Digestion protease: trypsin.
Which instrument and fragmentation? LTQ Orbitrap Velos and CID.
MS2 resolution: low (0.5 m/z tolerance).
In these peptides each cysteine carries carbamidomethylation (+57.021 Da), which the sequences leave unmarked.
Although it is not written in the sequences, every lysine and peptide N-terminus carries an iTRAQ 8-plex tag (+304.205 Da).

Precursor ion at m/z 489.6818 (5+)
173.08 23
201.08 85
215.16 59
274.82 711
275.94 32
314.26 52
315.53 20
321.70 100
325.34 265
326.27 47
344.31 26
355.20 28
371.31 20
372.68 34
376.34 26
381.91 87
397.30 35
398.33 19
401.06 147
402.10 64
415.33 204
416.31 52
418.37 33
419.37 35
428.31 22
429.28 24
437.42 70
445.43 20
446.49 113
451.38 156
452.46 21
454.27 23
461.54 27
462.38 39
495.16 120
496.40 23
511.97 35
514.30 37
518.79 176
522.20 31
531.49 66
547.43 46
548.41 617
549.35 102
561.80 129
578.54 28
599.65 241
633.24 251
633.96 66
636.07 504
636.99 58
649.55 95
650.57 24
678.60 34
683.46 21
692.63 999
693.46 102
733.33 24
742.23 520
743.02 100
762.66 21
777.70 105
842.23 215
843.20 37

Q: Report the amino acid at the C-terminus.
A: Lysine (K)

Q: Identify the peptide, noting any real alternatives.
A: GLEHVTVDDLVAEITPK
Confidence in the match: 99%
Also possible: none close

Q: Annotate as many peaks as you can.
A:
b10++ 692.63
y2++ 274.82
y2 548.41
b11++ 742.23
b9++ 636.07
y3++ 325.34
b13++ 842.23
y1 451.38
y5++ 446.49
b12++ 777.70
y2 isotope 549.35
y3 649.55
y4++ 381.91
b8++ 578.54
y3 isotope 650.57
y4 762.66
y1 isotope 452.46

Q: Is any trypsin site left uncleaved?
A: No.

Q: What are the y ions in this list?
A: y1, y2, y3, y4 and y5.

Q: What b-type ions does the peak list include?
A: b8, b9, b10, b11, b12 and b13.